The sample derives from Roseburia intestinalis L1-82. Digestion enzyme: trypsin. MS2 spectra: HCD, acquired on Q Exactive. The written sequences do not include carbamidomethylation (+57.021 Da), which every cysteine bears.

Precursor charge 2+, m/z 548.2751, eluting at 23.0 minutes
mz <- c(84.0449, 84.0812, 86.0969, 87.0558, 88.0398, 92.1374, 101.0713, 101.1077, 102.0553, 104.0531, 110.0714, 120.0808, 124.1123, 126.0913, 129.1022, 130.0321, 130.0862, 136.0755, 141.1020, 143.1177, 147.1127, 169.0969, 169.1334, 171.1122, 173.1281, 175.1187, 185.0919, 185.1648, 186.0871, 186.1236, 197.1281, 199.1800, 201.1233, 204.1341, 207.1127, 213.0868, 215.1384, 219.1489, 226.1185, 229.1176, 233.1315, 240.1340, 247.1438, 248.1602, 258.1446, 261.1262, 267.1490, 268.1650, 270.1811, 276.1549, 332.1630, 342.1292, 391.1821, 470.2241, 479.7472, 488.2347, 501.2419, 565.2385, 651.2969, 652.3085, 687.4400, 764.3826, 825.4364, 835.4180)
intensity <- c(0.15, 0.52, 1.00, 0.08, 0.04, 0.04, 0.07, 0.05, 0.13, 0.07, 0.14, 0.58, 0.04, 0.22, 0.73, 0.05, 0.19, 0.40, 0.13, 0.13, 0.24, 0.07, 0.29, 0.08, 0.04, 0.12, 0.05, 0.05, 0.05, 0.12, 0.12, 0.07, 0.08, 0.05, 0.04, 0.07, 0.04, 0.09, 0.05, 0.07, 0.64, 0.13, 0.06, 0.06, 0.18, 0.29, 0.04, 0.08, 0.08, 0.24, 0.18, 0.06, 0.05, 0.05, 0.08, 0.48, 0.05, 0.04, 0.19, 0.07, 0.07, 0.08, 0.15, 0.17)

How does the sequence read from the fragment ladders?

The precursor m/z of 548.2751 at charge 2+ translates to a neutral mass of 1094.536 Da.

y series, reading in from the C-terminus, initial value water plus a proton (19.018):
y1 147.1127: +128.0949 = K
y2 276.1549: +129.0422 = E
y3 391.1821: +115.0272 = D
y4 488.2347: +97.0526 = P
y5 651.2969: +163.0622 = Y
y6 764.3826: +113.0857 = L/I
y7 835.4180: +71.0354 = A
From the final y ion to the full peptide (MH+): 260.12 = perhaps L/I + M(+15.99), or P + Y (order unknown)

b ladder, starting at 1.007 for a proton, read from the N-terminus:
b2 261.1262: +260.1189 = perhaps L/I + M(+15.99), or P + Y (order unknown)
b3 332.1630: +71.0368 = A

Partial sequence: <260.1189>ALYPDEK. L is written for L/I.

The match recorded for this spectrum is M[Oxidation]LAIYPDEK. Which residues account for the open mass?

260.1189 Da is M[Oxidation]L, whose residues add up to 260.119.
Calculated mass 1094.532 Da; observed 1094.536 Da.

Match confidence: near certain
Annotated peaks: 86.0969 immonium L/I, 129.1022 y1-H2O, 233.1315 a2, 84.0812 immonium K-NH3, 488.2347 y4, 136.0755 immonium Y, 261.1262 b2, 276.1549 y2, 147.1127 y1, 130.0862 y1-NH3, 651.2969 y5, 332.1630 b3, 258.1446 y2-H2O, 835.4180 y7, 84.0449 immonium E-H2O, 102.0553 immonium E, 197.1281 b2-CH4SO, 764.3826 y6, 268.1650 b3-CH4SO, 104.0531 immonium M, 213.0868 internal PD, 342.1292 internal PDE, 185.0919 internal PD-CO, 470.2241 y4-H2O, 391.1821 y3, 101.1077 immonium K, 88.0398 immonium D